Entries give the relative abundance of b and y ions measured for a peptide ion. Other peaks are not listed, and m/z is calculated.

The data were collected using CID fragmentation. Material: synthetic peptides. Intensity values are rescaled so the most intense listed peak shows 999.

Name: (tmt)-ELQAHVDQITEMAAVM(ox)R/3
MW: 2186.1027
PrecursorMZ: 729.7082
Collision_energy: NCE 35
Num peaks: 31
322.154 29 y2
359.213 29 b1
404.729 646 b5^2+
421.223 88 y3
454.264 264 b6^2+
472.297 29 b2
492.260 235 y4
511.777 911 b7^2+
563.297 235 y5
575.806 999 b8^2+
600.355 176 b3
632.348 676 b9^2+
640.802 29 y11^2+
671.393 411 b4
682.872 118 b10^2+
694.337 294 y6
747.393 294 b11^2+
808.451 176 b5
823.380 235 y7
848.432 264 b13^2+
883.951 147 b14^2+
907.520 88 b6
914.956 29 y16^2+
924.428 793 y8
933.485 118 b15^2+
1007.003 59 b16^2+
1022.547 59 b7
1037.512 176 y9
1165.570 147 y10
1280.597 235 y11
1379.666 59 y12

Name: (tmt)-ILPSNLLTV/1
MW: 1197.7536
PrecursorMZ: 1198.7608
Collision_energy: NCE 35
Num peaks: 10
343.254 50 b1
456.338 340 b2
553.391 20 b3
640.423 50 b4
743.430 180 y7
754.466 270 b5
856.514 230 y8
867.550 639 b6
980.634 999 b7
1081.682 709 b8

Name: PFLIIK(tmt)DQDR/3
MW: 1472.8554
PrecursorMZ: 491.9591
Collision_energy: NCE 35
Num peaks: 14
175.119 10 y1
245.128 130 b2
358.213 100 b3
418.204 50 y3
445.748 130 y5^2+
471.297 90 b4
502.290 290 y6^2+
528.836 40 b7^2+
533.231 40 y4
558.832 270 y7^2+
584.381 20 b5
615.374 999 y8^2+
650.379 50 b9^2+
688.909 270 y9^2+

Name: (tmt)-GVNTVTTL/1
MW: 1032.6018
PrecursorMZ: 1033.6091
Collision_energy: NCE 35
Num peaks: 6
386.260 100 b2
500.303 210 b3
601.351 569 b4
700.419 999 b5
801.467 749 b6
902.514 559 b7

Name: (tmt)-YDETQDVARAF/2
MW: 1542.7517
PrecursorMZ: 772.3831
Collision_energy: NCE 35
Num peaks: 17
393.224 80 y3
464.262 40 y4
508.260 430 b2
563.330 879 y5
576.270 10 y10^2+
637.303 170 b3
654.325 500 b9^2+
678.357 60 y6
689.844 240 b10^2+
738.351 100 b4
806.416 30 y7
866.409 80 b5
907.463 190 y8
981.436 999 b6
1036.506 330 y9
1080.505 120 b7
1151.542 200 b8

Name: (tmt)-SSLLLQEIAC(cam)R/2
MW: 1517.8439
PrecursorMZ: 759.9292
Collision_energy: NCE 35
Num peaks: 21
317.202 160 b1
335.150 60 y2
388.690 100 y6^2+
404.234 290 b2
406.187 110 y3
517.318 559 b3
519.271 589 y4
601.832 20 y10^2+
630.402 999 b4
648.313 210 y5
743.486 529 b5
776.372 280 y6
871.545 390 b6
889.456 619 y7
1000.588 819 b7
1002.540 509 y8
1113.672 310 b8
1115.624 220 y9
1184.709 250 b9
1202.656 330 y10
1344.740 110 b10

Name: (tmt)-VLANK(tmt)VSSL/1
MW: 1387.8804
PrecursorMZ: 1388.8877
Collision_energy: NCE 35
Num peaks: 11
442.323 40 b2
513.360 50 b3
627.403 70 b4
762.492 80 y5
876.535 160 y6
947.572 190 y7
984.661 999 b5
1060.656 420 y8
1083.729 989 b6
1170.761 440 b7
1257.793 360 b8

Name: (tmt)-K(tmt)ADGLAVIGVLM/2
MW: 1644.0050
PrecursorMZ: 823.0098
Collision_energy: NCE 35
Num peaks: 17
507.821 120 b6^2+
532.316 20 y5
557.355 230 b7^2+
587.428 20 b1
613.897 250 b8^2+
642.408 729 b9^2+
658.465 20 b2
691.942 999 b10^2+
748.484 500 b11^2+
773.492 210 b3
872.527 30 y9
943.598 20 b5
1014.635 50 b6
1113.703 80 b7
1226.787 30 b8
1283.809 10 b9
1382.877 20 b10

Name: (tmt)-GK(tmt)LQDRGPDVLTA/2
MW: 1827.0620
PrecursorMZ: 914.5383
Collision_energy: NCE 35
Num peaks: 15
578.864 20 b6^2+
607.375 10 b7^2+
644.450 30 b2
655.901 20 b8^2+
713.414 999 b9^2+
757.534 30 b3
762.949 120 b10^2+
771.446 10 y12^2+
819.491 180 b11^2+
828.457 210 y8
870.014 30 b12^2+
885.592 20 b4
1000.619 270 b5
1156.720 10 b6
1184.627 10 y11

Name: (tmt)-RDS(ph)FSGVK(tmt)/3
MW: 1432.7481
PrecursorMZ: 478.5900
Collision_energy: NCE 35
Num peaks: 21
188.642 10 y1^2+
193.639 40 b1^2+
251.153 400 b2^2+
266.686 30 y3^2+
310.202 30 y4^2+
334.652 290 b3^2+
376.276 909 y1
383.737 40 y5^2+
386.271 90 b1
408.186 110 b4^2+
451.702 999 b5^2+
467.236 909 y6^2+
475.344 40 y2
501.298 60 b2
529.747 490 b7^2+
532.366 929 y3
619.398 450 y4
668.297 70 b3
766.466 320 y5
815.365 10 b4
933.464 40 y6